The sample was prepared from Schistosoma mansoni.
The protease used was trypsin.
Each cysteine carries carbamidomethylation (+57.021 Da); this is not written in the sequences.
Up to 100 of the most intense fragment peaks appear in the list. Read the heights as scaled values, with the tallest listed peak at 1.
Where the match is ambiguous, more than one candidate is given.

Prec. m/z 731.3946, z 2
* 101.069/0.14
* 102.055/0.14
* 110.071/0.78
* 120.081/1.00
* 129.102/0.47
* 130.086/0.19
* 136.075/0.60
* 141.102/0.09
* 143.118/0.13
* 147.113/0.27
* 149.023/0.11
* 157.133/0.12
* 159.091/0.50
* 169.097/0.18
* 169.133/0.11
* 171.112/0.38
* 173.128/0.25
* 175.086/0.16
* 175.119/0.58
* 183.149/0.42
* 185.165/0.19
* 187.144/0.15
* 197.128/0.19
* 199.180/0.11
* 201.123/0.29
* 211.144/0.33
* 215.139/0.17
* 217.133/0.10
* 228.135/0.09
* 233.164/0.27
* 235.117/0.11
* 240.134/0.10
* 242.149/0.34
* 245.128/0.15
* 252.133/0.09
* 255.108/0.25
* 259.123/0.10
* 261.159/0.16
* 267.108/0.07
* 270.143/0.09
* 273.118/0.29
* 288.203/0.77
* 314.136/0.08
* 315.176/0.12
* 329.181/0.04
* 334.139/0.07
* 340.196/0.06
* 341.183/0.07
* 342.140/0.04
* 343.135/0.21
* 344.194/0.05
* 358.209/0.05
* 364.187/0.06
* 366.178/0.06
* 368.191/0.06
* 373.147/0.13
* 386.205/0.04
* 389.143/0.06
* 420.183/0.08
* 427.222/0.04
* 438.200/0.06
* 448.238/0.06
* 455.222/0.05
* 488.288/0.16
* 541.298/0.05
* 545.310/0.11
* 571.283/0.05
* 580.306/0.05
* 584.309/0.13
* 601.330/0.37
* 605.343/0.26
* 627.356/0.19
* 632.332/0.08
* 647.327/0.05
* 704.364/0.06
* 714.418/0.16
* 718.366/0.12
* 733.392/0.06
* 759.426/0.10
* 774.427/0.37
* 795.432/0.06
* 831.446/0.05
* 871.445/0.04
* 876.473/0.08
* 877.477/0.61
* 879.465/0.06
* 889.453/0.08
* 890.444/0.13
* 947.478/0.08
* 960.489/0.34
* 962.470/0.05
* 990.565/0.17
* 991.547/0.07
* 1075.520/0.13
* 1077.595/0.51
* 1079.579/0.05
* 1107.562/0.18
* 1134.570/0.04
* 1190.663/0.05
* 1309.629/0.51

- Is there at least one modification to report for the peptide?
  None.

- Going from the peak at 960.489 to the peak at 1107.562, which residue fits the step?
  For a gap of 147.073, the match is phenylalanine (F), with residue mass 147.068.

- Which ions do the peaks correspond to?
  y1 +R 175.119
y6 627.356
y7 +F 774.427
y8 +D 889.453
y9 +A 960.489
y10 +F 1107.562
b2 +VA 171.112
b3 +A 242.149
y8-H2O 871.445
a2 143.118
immonium F 120.081

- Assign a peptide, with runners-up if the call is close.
  VAALFADFPAAVNR (99%)

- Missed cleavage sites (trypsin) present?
  Zero.